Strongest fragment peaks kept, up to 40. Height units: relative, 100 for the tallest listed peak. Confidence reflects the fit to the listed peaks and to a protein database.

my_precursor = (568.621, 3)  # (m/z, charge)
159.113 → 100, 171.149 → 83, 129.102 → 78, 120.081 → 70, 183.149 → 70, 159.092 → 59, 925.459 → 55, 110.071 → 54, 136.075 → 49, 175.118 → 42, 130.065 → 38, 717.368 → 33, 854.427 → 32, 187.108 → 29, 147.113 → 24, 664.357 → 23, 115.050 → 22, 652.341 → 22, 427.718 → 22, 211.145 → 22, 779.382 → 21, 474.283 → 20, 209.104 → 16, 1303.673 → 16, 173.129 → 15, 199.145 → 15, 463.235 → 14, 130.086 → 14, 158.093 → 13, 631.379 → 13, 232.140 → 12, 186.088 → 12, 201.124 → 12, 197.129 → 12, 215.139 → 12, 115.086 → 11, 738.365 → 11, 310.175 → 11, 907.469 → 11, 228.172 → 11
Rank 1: (carb)-AASQPGELKDWFVGR
How sure: good
Mods: carbamylation on the N-terminus | Chemical formula: C76H114N22O23 | Monoisotopic mass: 1702.8427 Da | Matched intensity: 33% | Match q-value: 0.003 | Organism: Homo sapiens | Measured neutral mass: 1702.841 Da | Order not fixed by the main ion series: S3-Q4, P5-L8, W11-V13
Ion assignments: 115.050 b1; 120.081 imm F; 158.093 a2; 159.092 imm W; 175.118 y1; 186.088 b2; 232.140 y2; 463.235 b9++; 652.341 y11++; 664.357 y5; 779.382 y6; 907.469 y7; 925.459 b9; 1303.673 y11

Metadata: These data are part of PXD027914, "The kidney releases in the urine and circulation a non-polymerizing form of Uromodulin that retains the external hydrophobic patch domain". The sample is from Homo sapiens. The sample: material: urine; method: Orbitrap Exploris 480, FAIMS 3 compensation voltages, 180 min gradient. The proteins were cleaved with trypsin. Dissociation method: HCD.